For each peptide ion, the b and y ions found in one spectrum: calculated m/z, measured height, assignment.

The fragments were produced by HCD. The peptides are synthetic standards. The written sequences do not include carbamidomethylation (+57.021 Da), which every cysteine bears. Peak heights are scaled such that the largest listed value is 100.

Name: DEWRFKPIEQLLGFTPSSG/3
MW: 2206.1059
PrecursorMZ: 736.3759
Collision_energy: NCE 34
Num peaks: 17
163.071 39 y2
245.077 7 b2
250.103 11 y3
347.156 100 y4
448.204 12 y5
536.782 4 b8^2
587.257 13 b4
665.333 13 b10^2
721.875 23 b11^2
734.326 12 b5
778.417 13 b12^2
806.928 20 b13^2
862.421 22 b6
880.462 13 b14^2
930.986 10 b15^2
1072.557 6 b8
1201.600 5 b9

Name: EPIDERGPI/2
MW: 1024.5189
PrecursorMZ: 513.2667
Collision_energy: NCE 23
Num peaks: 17
132.102 1 y1
227.103 2 b2
229.155 16 y2
286.176 16 y3
340.187 1 b3
343.677 1 y6^2
400.219 36 y7^2
442.277 31 y4
448.745 12 y8^2
455.214 1 b4
571.320 31 y5
686.347 100 y6
740.357 1 b6
797.379 1 b7
799.431 26 y7
894.432 1 b8
896.484 1 y8

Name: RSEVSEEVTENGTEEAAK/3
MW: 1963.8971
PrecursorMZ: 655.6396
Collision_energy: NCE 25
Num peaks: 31
147.113 8 y1
218.150 6 y2
289.187 7 y3
344.667 3 b6^2
373.183 2 b3
409.188 24 b7^2
410.196 3 y8^2
418.230 5 y4
458.722 15 b8^2
472.251 14 b4
474.717 1 y9^2
509.246 36 b9^2
525.241 19 y10^2
547.272 8 y5
559.283 7 b5
573.767 2 b10^2
574.775 4 y11^2
630.789 3 b11^2
648.320 12 y6
659.299 4 b12^2
688.326 28 b6
705.341 37 y7
817.369 100 b7
819.384 65 y8
874.384 2 b16^2
916.437 60 b8
948.427 36 y9
1017.485 15 b9
1049.475 49 y10
1146.527 8 b10
1148.543 4 y11

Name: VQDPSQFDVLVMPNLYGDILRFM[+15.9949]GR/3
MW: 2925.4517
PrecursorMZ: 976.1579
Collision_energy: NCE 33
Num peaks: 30
175.119 10 y1
228.134 88 b2
232.140 6 y2
343.161 100 b3
440.214 5 b4
454.760 10 y7^2
526.244 7 y4
527.246 11 b5
540.785 3 y9^2
622.316 5 y10^2
655.305 14 b6
678.858 3 y11^2
784.406 63 y13^2
795.429 6 y6
802.373 10 b7
849.926 63 y14^2
899.461 58 y15^2
908.513 24 y7
917.400 6 b8
956.003 68 y16^2
1005.537 40 y17^2
1023.540 5 y8
1063.050 44 y18^2
1129.552 4 b10
1136.584 42 y19^2
1200.614 7 y20^2
1201.115 22 b21^2
1244.130 12 y21^2
1292.656 25 y22^2
1350.170 9 y23^2

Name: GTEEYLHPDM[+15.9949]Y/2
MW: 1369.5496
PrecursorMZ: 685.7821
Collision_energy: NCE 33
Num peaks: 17
159.076 38 b2
182.081 22 y1
288.119 10 b3
329.117 20 y2
417.162 10 b4
444.144 11 y3
541.196 100 y4
580.225 4 b5
678.255 26 y5
693.309 3 b6
791.339 15 y6
830.368 9 b7
954.403 26 y7
1042.448 4 b9
1083.445 16 y8
1189.483 3 b10
1212.488 8 y9

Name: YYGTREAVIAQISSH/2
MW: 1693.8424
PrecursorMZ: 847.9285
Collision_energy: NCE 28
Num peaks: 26
156.077 100 y1
243.109 43 y2
327.134 2 b2
330.141 52 y3
443.225 22 y4
527.272 5 b9^2
562.790 8 b10^2
571.283 15 y5
626.820 13 b11^2
642.321 23 y6
656.354 2 y12^2
683.362 6 b12^2
684.865 7 y13^2
726.878 4 b13^2
755.405 12 y7
766.397 4 y14^2
841.384 5 b7
854.473 3 y8
940.452 19 b8
1053.536 27 b9
1054.553 9 y10
1124.573 29 b10
1252.632 27 b11
1365.716 27 b12
1452.748 18 b13
1539.780 37 b14